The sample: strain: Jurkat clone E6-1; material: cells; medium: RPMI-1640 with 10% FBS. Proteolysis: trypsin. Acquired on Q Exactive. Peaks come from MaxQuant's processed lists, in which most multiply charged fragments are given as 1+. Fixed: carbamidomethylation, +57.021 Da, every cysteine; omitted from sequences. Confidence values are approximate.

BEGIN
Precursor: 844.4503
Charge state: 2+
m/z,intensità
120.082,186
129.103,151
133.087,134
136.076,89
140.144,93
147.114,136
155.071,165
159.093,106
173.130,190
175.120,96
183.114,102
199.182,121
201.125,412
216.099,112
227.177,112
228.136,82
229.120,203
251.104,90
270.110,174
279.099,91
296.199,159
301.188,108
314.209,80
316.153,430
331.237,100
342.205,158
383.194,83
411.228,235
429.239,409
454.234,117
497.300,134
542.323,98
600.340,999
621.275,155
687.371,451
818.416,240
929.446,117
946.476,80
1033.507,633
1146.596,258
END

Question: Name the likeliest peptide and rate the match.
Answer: LSLDLLSQMSPGDLAK (almost certain)

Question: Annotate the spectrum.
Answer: 600.340 y6, 1033.507 y10, 687.371 y7, 316.153 int(SLD), 201.125 b2, 429.239 b4, 1146.596 y11, 818.416 y8, 411.228 b4-H2O, 229.120 int(LD), 173.130 a2, 270.110 int(PGD), 296.199 b3-H2O, 342.205 int(LDL), 129.103 y1-H2O, 147.114 y1, 199.182 int(LL-CO), 929.446 y9-NH3, 454.234 int(PGDLA), 227.177 int(LL), 216.099 int(SQ), 183.114 b2-H2O, 331.237 y3, 542.323 b5, 383.194 int(PGDL), 314.209 b3, 946.476 y9

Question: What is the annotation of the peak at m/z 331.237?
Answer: For m/z 331.237, the assignment is y3: the last 3 residues (LAK), charge 1+.

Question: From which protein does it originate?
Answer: E3 ubiquitin-protein ligase LRSAM1 (LRSAM1, Q6UWE0), residues 595 to 610.